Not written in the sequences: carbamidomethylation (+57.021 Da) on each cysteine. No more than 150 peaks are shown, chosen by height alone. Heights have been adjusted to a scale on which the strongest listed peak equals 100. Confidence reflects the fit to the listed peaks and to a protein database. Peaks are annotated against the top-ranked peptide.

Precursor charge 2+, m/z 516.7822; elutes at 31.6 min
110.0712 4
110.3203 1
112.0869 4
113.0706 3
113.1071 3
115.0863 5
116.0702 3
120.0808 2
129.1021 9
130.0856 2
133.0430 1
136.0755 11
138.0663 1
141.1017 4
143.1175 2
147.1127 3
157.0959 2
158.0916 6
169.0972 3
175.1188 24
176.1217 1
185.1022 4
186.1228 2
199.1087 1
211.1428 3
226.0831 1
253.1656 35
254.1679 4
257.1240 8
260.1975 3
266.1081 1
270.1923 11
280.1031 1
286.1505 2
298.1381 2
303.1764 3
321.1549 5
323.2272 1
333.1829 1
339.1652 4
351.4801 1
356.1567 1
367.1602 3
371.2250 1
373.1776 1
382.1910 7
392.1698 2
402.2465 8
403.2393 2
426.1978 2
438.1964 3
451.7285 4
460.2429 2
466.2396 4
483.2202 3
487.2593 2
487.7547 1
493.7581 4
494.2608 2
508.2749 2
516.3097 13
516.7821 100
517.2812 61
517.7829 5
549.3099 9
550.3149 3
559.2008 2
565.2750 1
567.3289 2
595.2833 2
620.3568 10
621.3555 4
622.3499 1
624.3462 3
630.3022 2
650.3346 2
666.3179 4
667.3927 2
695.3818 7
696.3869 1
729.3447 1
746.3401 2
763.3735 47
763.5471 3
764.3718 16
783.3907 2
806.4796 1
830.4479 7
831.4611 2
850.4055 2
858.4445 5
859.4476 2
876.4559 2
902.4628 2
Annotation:
y1 175.12
y4 466.24
y5 595.28
y6 666.32
y7 763.37
y7++ 382.19
y8++ 460.24
b2 270.19
b5 567.33
b6 624.35
b7 695.38
b8 858.44
y1-NH3 158.09
y2-NH3 321.15
y7-NH3 746.34
y8-NH3++ 451.73
b2-NH3 253.17
b5-H2O 549.31
a7 667.39
a8 830.45
precursor-NH3++ 508.27
precursor++ 516.78
int(PA-CO) 141.10
int(PA) 169.10
int(PAE) 298.14
int(PAEGA) 426.20
Imm-R-NH3 112.09
Imm-Y 136.08
y1 isotope 176.12
b2-NH3 isotope 254.17
precursor++ isotope 517.28
precursor++ 2nd isotope 517.78
b5-H2O isotope 550.31
b7 isotope 696.39
y7 isotope 764.37
b8 isotope 859.45
Matches: {"LRPAEGAYR": "very strong, 99%"}
Molecular formula: C45H73N15O13
Calculated mass: 1031.5512 Da
Error: -1.3 ppm
Explained intensity: 72%
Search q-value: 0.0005
Source protein: Cytidylate kinase (cmk, Q1LQG9)
Termini: one end was not made by the enzyme
Residues whose order the peaks leave open: none

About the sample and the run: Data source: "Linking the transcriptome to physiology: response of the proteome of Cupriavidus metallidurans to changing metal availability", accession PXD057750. Source organism: Cupriavidus metallidurans CH34. Experimental condition: medium: Tris-buffered mineral salt medium with sodium gluconate. Digested with trypsin. Peptides were fragmented with HCD and the spectra were recorded on Orbitrap Exploris 480.